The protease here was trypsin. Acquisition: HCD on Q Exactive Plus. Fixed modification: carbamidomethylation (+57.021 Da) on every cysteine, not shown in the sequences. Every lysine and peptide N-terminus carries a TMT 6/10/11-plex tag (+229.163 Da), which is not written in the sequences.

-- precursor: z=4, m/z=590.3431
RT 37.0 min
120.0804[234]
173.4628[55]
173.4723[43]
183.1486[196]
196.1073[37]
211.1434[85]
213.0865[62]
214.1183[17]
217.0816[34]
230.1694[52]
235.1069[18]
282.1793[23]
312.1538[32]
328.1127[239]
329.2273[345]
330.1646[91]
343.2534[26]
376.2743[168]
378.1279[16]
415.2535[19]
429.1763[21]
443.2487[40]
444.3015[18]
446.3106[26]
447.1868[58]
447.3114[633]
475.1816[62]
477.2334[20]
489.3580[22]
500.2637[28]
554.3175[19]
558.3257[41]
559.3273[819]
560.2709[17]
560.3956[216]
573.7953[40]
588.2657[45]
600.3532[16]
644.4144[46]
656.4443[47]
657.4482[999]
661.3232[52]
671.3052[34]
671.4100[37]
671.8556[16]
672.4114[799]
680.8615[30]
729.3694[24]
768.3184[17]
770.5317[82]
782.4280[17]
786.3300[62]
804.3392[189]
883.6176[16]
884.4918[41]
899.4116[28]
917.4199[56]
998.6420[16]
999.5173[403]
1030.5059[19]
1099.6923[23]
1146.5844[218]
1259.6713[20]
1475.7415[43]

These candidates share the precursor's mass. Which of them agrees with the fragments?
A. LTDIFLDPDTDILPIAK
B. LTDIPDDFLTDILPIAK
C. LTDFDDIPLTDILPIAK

Option B: LTDIPDDFLTDILPIAK.

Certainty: high, 99%
Matched peaks: 657.45 (y4+), 559.33 (b3+), 672.41 (b4+), 447.31 (y2+), 999.52 (b7+), 329.23 (y4++), 328.11 (internal PDD), 120.08 (immonium F), 1146.58 (b8+), 560.40 (y3+), 183.15 (internal IP-CO), 376.27 (y1+), 330.16 (internal TDI), 211.14 (internal IP), 770.53 (y5+), 213.09 (internal PD), 475.18 (internal PDDF), 230.17 (intact tag), 644.41 (a4+), 588.27 (internal PDDFL), 1475.74 (b11+), 884.49 (b6+), 443.25 (internal LTDI), 217.08 (internal TD), 312.15 (internal TDI-H2O), 343.25 (b1+), 282.18 (internal PIA), 1099.69 (y8+), 1259.67 (b9+), 477.23 (internal DFLT), 444.30 (b2+), 998.64 (y7+), 883.62 (y6+), 378.13 (internal DDF)